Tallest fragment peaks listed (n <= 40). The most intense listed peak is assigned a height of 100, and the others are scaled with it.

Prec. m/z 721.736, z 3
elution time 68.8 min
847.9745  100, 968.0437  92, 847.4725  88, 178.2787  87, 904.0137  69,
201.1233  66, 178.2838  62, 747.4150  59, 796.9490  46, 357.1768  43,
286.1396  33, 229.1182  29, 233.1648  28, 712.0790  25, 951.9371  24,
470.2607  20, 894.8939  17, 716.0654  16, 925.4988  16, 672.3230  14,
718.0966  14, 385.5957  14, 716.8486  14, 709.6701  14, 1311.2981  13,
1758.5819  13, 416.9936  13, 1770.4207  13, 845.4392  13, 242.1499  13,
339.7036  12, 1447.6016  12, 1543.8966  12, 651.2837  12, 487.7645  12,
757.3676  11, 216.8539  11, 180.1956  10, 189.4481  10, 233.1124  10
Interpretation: DLGALTVGVVTRPFTFEGRK
Estimated confidence: very likely, 90%
Modified residues: none
Calculated monoisotopic mass: 2162.1848 Da
Share of listed intensity explained: 57%
Bond coverage: 6 of 19
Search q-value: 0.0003
Source protein: Cell division protein FtsZ (ftsZ, P17865)
Residues: 123-142
Measured neutral mass: 2162.186 Da
Peaks accounted for:
ion	m/z
a(2)	201.12
b(2)	229.12
int. LGA	242.15
b(3)	286.14
b(4)	357.18
b(5)	470.26
parent-NH3+++	716.07
y(13)++	747.42
y(14)++	796.95
y(15)++	847.47
y(15)++ iso1	847.97
y(16)++	904.01
y(18)++	968.04

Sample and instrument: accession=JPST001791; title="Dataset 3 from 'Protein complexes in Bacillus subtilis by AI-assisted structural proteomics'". Source species: Bacillus subtilis subsp. subtilis str. 168. In-cell crosslinking mass spectrometry with the cleavable crosslinker DSSO was used to map protein-protein interactions in Bacillus subtilis. For this dataset the soluble proteome of crosslinked cells was separated by protein size exclusion chromatography into pools, each digested, with crosslinked peptides enriched and fractionated by cation exchange and peptide size exclusion chromatography before LC-MS; results were used to validate AlphaFold-Multimer models. Recorded for this sample: strain: 168; material: cells, soluble proteome; treatment: in-cell crosslinking with DSSO; extract: crosslinked peptides enriched by cation exchange and size exclusion chromatography. Enzymatic digestion was performed using trypsin. Acquisition instrument: Orbitrap Fusion Lumos.